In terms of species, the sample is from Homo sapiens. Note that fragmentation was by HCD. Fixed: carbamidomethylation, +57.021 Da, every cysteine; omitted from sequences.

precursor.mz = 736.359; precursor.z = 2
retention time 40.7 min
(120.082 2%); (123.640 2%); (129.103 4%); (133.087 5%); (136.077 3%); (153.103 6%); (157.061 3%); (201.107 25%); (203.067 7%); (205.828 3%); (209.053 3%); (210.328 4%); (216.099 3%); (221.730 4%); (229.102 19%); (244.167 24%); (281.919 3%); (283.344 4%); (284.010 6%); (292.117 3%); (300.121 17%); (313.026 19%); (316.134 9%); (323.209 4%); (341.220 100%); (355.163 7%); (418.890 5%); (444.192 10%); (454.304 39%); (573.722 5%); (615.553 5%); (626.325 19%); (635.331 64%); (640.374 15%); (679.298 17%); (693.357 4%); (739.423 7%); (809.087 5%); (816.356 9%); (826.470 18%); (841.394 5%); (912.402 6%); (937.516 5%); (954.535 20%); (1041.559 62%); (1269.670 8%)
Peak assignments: y2 +PK at 244.17 | y3 +P at 341.22 | y4 +L at 454.30 | y6 +AD at 640.37 | y8 +SV at 826.47 | y9 +Q at 954.54 | y10 +S at 1041.56 | y12 +PM at 1269.67 | y12²⁺ at 635.33 | b2 +SD at 203.07 | b3 +P at 300.12 | y1-H2O at 129.10 | y3-H2O at 323.21 | y9-NH3 at 937.52 | y12-H2O²⁺ at 626.33 | internal PM-CO at 201.11 | internal SQ at 216.10 | internal PM at 229.10 | internal PMS at 316.13 | internal PMSQ at 444.19
Peptide: SDPMSQSVADLPPK
How sure: high, 99%
Share of listed intensity explained: 76%
Observed mass: 1470.703 Da